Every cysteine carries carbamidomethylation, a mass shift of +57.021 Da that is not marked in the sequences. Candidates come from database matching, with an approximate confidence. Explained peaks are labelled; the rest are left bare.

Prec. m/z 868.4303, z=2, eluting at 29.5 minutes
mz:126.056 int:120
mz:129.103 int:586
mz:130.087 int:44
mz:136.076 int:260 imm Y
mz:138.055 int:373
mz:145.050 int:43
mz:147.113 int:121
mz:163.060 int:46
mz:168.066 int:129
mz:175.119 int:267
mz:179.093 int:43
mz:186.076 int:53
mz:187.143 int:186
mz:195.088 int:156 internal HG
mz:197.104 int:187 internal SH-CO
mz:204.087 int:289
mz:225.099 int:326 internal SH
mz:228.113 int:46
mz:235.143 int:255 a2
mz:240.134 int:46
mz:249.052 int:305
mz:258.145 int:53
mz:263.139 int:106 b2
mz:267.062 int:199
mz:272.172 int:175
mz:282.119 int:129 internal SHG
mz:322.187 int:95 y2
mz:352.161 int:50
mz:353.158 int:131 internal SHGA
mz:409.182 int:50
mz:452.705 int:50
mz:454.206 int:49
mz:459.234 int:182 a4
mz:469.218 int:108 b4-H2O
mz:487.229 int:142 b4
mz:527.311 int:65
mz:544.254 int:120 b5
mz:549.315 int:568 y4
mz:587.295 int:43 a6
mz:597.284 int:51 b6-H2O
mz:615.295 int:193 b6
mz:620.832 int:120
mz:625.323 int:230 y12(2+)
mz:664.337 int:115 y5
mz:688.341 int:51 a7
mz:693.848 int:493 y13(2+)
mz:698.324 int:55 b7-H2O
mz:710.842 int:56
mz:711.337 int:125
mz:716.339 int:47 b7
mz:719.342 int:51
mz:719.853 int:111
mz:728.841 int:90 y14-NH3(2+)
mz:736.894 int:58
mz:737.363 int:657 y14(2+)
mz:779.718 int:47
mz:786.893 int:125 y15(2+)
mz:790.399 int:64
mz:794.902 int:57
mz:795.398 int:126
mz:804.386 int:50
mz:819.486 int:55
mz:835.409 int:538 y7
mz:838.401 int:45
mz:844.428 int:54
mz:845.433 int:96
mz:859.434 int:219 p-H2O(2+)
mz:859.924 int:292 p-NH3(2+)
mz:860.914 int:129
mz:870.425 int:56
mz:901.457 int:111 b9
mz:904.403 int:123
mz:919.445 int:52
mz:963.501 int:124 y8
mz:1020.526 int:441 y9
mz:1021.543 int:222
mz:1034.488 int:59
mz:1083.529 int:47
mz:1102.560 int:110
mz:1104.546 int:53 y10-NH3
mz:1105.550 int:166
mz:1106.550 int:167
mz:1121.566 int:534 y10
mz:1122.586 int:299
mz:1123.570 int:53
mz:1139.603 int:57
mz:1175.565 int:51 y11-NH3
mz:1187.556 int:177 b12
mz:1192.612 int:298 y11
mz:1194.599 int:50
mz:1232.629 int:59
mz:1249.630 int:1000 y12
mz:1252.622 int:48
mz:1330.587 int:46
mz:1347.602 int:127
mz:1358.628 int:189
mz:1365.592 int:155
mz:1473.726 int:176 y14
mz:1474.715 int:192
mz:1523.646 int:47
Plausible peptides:
1. YVSHGATGKGNDQVRF [99%]
Modified residues: none; Molecular formula: C75H114N24O24; Precursor error: +1.3 ppm; Explained intensity: 56%; Species: Homo sapiens; Neutral mass: 1734.846 Da; Residues whose order the peaks leave open: G10-N11, Q13-V14, R15-F16

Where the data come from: The sample originates from Homo sapiens. Experimental condition: material: colon mucosa biopsy (sigmoid); clinical group: ulcerative colitis (non-inflamed tissue); method: nanoLC C18, Q Exactive Plus, positive DDA, label-free. The method of fragmentation was HCD.